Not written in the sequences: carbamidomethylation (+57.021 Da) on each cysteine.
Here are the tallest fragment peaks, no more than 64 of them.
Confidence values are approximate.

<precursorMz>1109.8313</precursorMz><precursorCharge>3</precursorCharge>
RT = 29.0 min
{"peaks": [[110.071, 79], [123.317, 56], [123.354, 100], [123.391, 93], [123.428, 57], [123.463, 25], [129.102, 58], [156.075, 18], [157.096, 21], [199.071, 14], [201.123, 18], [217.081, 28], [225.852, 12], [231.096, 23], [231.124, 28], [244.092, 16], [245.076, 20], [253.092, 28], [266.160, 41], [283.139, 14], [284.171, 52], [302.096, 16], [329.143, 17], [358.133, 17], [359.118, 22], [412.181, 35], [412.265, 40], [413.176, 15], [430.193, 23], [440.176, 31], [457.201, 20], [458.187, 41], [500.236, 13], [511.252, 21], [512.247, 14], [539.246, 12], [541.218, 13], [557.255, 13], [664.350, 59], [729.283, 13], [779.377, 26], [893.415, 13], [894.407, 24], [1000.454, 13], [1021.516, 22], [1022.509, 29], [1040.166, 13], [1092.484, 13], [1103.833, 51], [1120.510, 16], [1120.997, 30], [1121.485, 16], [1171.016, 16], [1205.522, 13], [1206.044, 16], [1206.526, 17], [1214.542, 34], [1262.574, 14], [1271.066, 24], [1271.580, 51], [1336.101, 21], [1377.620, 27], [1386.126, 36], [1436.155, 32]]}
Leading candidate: VGGN[Deamidated]EVTELSTGSSGHDSSLFEDKNDHDKHK (85%)
PTMs: deamidation on N4; Elemental formula: C137H211N41O56; Theoretical neutral mass: 3326.4923 Da; Error: -6.1 ppm; Share of listed intensity explained: 50%; Cleavages seen: 12 of 30; Source protein: Bromodomain-containing protein 7 (BRD7, Q9NPI1); Protein's organism: Homo sapiens; Precursor neutral mass: 3326.472 Da; Order not shown by the fragments: V1-G2, G3-N4, T7-L9, T11-D23, H27-D28, H30-K31
Interpreted peaks: 284.171 y2, 412.265 y3, 664.350 y5, 779.377 y6, 893.415 y7, 1021.516 y8, 1171.016 y21++, 1214.542 y22++, 1386.126 y25++, 157.096 b2, 329.143 b4, 458.187 b5, 557.255 b6, 266.160 y2-H2O, 1205.522 y22-H2O++, 1262.574 y23-NH3++, 1377.620 y25-NH3++, 440.176 b5-H2O, 539.246 b6-H2O, 129.102 a2, 430.193 a5, 1103.833 prec-H2O+++, 201.123 internal VT, 217.081 internal N[Deamidated]E-CO, 231.096 internal TE, 245.076 internal N[Deamidated]E, 253.092 internal HD, 302.096 internal GN[Deamidated]E, 359.118 internal GGN[Deamidated]E, 110.071 Imm-H

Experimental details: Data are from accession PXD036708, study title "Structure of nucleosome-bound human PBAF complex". Sample source (organism): Homo sapiens. Experimental condition: strain: Expi293F; material: purified recombinant PBAF complex bound to acetylated nucleosome; treatment: DSS cross-linking with ADP-BeF3. Proteins were cut into peptides with trypsin. Instrument: Q Exactive, HCD.